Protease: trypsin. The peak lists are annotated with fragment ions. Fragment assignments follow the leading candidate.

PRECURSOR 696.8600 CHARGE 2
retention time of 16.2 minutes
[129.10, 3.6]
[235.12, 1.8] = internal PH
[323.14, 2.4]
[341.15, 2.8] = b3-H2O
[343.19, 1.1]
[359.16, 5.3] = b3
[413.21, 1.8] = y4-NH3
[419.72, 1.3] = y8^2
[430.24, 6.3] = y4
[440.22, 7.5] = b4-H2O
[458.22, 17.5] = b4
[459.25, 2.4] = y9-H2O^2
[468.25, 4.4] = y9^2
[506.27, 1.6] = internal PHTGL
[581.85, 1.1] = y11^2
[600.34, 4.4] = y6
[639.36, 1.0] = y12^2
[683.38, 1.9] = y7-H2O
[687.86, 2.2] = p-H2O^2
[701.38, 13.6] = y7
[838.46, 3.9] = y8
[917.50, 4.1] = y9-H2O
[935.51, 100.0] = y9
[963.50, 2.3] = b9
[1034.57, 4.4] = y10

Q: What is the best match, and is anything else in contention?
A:
1. DDKVPHTGLPGTR (confident)